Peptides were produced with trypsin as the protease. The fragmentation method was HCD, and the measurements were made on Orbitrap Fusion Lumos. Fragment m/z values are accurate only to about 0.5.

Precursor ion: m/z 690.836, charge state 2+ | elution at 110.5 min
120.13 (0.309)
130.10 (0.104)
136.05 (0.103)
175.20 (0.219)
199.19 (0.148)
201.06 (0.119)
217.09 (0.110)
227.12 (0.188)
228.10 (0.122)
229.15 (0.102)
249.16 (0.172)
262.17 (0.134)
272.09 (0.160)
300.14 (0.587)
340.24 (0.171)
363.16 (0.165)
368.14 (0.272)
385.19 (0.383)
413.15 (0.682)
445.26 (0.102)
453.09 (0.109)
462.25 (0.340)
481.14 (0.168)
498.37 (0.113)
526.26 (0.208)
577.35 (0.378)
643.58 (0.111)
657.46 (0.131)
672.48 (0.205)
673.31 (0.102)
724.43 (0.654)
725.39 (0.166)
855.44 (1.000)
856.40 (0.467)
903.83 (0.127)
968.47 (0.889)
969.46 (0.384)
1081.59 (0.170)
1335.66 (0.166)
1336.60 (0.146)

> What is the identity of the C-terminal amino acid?
The residue is arginine (R).

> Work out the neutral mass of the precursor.
It comes to 1379.657 Da, via (m/z − 1.00728) × 2.

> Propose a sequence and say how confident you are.
C[Nethylmaleimide]AIIMFDVTSR
How sure: 0.99

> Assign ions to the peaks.
imm F: 120.13
y(1): 175.20
a(1): 201.06
y(2): 262.17
a(2): 272.09
b(2): 300.14
y(3): 363.16
a(3): 385.19
b(3): 413.15
y(4)-NH3: 445.26
y(4): 462.25
a(4): 498.37
b(4): 526.26
y(5): 577.35
b(5): 657.46
y(6): 724.43
y(6) isotope: 725.39
y(7): 855.44
y(7) isotope: 856.40
y(8): 968.47
y(8) isotope: 969.46
y(9): 1081.59

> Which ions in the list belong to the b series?
b2, b3, b4 and b5.

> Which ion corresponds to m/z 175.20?
That peak, m/z 175.20, is y(1): the last residue (R), charge 1+.

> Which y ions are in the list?
y1, y2, y3, y4, y5, y6, y7, y8 and y9.